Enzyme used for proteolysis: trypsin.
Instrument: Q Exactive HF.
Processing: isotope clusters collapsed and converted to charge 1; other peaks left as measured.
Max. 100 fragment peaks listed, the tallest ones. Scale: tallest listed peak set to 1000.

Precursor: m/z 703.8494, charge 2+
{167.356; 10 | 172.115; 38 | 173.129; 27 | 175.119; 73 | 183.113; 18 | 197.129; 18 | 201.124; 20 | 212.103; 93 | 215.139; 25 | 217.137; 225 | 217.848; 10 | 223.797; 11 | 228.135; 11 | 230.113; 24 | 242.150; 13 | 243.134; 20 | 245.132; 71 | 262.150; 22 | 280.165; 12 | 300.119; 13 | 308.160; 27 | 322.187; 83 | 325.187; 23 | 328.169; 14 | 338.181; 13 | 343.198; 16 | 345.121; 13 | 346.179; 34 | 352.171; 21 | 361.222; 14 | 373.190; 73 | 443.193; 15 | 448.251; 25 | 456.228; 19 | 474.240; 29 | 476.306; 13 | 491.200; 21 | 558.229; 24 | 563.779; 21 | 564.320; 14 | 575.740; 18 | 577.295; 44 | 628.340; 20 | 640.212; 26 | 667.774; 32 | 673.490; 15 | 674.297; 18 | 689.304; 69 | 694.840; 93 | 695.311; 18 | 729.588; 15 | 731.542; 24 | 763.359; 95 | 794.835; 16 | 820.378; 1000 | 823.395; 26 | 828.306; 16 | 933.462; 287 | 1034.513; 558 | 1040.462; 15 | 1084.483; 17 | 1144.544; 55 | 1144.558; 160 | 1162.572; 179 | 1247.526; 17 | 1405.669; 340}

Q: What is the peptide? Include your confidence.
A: MLQTLGGEESVSR
Estimated confidence: secure

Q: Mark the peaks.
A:
175.119,y1
197.129,internal TL-H2O
212.103,internal QT-H2O
215.139,internal TL
217.137,a2
228.135,internal LGG
230.113,internal QT
242.150,internal LQ
245.132,b2
262.150,y2
325.187,internal LQT-H2O
343.198,internal LQT
361.222,y3
373.190,b3
448.251,y4
456.228,b4-H2O
474.240,b4
577.295,y5
689.304,y6-NH3
694.840,prec-H2O(2+)
763.359,y7
820.378,y8
933.462,y9
1034.513,y10
1144.558,y11-H2O
1162.572,y11

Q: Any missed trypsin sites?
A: It has none.

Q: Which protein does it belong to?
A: General transcription factor 3C polypeptide 5 (Gtf3c5, Q8R2T8), residues 39 to 51.

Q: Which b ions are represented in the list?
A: b2, b3 and b4.

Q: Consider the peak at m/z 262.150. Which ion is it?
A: The ion observed at m/z 262.150 is y2. It represents the last 2 residues (SR), charge 1+.